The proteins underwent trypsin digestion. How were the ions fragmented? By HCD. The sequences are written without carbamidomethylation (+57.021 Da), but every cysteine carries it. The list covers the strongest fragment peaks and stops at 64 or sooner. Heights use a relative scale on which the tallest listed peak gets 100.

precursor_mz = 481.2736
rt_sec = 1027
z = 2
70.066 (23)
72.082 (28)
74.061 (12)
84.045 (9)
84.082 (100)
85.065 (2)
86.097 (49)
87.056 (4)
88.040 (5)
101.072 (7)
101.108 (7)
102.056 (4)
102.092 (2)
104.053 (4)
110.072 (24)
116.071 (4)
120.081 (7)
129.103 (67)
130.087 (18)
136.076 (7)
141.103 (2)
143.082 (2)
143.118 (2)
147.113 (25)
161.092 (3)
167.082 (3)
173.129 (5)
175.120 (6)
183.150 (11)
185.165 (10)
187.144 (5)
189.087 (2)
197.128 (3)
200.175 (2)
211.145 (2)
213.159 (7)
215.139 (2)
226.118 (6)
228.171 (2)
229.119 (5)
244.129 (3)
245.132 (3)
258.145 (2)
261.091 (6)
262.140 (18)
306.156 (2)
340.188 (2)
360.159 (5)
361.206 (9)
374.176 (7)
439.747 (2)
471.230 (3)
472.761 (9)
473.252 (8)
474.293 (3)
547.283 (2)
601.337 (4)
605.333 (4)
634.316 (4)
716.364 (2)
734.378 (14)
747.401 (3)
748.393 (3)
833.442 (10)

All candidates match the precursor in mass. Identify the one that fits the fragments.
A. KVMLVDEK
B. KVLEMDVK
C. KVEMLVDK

Choose C, KVEMLVDK. Matched b and y ions per candidate: 4 for A, 7 for B and 9 for C.

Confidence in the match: 99%
Peak identities: 147.113 [y1] | 262.140 [y2] | 361.206 [y3] | 474.293 [y4] | 605.333 [y5] | 734.378 [y6] | 833.442 [y7] | 228.171 [b2] | 601.337 [b5] | 129.103 [y1-H2O] | 130.087 [y1-NH3] | 244.129 [y2-H2O] | 716.364 [y6-H2O] | 211.145 [b2-NH3] | 340.188 [b3-NH3] | 471.230 [b4-NH3] | 101.108 [a1] | 200.175 [a2] | 472.761 [precursor-NH3++] | 360.159 [int VEM] | 374.176 [int EML] | 72.082 [V immonium] | 84.045 [E-H2O immonium] | 84.082 [K-NH3 immonium] | 86.097 [L/I immonium] | 88.040 [D immonium] | 102.056 [E immonium] | 104.053 [M immonium]